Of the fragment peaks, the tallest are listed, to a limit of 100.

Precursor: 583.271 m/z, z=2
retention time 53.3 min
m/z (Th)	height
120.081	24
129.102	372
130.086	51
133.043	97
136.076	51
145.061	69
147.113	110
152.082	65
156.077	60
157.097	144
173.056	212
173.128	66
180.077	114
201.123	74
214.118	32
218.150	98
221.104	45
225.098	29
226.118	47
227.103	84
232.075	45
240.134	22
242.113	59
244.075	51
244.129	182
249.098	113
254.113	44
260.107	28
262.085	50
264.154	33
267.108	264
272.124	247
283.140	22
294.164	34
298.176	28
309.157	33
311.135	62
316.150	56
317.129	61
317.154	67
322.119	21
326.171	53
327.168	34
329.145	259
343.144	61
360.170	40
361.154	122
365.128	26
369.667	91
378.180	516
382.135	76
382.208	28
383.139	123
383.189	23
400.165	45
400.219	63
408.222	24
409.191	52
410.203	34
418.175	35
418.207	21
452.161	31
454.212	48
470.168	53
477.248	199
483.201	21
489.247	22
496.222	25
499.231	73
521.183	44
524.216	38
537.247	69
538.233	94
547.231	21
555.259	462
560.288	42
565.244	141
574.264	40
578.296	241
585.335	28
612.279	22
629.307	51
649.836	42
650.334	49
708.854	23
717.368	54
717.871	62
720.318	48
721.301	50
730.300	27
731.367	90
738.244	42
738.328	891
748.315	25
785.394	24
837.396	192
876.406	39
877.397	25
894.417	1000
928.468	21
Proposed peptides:
  DGVGVC(cam)TVC(cam)AK [0.99]
PTMs: carbamidomethylation on C6 and carbamidomethylation on C9; Explained intensity: 62%; Cleavages seen: 9 of 10; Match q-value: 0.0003; Cleavage: one end was not made by the enzyme
Fragment annotation: [(129.102, "y1-H2O"), (130.086, "y1-NH3"), (133.043, "immonium C(cam)"), (145.061, "a2"), (147.113, "y1"), (157.097, "internal-GV"), (173.056, "b2"), (201.123, "y2-NH3"), (214.118, "internal-GVG"), (218.150, "y2"), (232.075, "internal-C(cam)A"), (244.075, "internal-C(cam)T-H2O"), (244.129, "a3"), (254.113, "b3-H2O"), (260.107, "internal-VC(cam)"), (262.085, "internal-C(cam)T"), (272.124, "b3"), (311.135, "b4-H2O"), (317.129, "internal-GVC(cam)"), (329.145, "b4"), (360.170, "y3-H2O"), (361.154, "y3-NH3"), (369.667, "y6++"), (378.180, "y3"), (410.203, "b5-H2O"), (418.175, "internal-GVC(cam)T"), (477.248, "y4"), (521.183, "internal-C(cam)TVC(cam)"), (560.288, "y5-H2O"), (574.264, "prec-H2O++"), (578.296, "y5"), (720.318, "y6-H2O"), (721.301, "y6-NH3"), (738.328, "y6"), (837.396, "y7"), (876.406, "y8-H2O"), (877.397, "y8-NH3"), (894.417, "y8")]

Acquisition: Proteolysis: trypsin. Acquisition details: instrument Orbitrap Exploris 480, fragmentation HCD.